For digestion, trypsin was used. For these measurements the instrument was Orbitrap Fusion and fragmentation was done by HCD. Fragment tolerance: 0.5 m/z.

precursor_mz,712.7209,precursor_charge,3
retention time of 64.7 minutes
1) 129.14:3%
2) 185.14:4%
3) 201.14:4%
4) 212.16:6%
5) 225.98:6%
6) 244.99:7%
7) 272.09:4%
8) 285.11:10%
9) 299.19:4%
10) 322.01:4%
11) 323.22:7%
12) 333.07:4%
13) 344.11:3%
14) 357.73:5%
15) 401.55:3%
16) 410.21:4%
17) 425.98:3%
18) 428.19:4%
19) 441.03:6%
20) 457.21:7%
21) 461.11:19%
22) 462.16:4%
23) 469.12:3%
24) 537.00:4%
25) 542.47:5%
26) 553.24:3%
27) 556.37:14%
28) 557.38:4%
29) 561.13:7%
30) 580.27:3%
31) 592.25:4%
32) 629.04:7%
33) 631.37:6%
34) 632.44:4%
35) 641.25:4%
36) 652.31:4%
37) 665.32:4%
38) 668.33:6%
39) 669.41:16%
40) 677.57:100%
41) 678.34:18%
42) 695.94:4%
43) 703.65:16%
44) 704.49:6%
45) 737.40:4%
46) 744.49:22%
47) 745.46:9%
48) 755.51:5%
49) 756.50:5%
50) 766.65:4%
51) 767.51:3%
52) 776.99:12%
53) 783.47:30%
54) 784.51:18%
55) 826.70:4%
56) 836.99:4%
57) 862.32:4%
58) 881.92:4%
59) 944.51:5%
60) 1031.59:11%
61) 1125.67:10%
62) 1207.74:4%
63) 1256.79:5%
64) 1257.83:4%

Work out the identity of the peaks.
461.11 y5 | 631.37 y7 +AV | 744.49 y8 +L | 944.51 y10 +SI | 1031.59 y11 +S | 580.27 y12(2+) +Q | 1256.79 y13 +P | 629.04 y13(2+) | 677.57 y14(2+) +P | 285.11 b2 +HF | 457.21 b4 +TA | 556.37 b5 +V | 669.41 b6 +I | 783.47 b7 +N | 553.24 b10(2+) +PPQ | 129.14 y1-H2O | 462.16 y5+i | 557.38 b5+i | 745.46 y8+i | 784.51 b7+i | 1257.83 y13+i

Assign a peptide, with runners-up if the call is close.
* HFTAVINPPQSSILAVGAGEK - 0.99

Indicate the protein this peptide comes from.
Acetyltransferase component of pyruvate dehydrogenase complex (pdhC, Q8KTE7), residues 400 to 420; the same sequence is also encoded elsewhere (other genes: 2).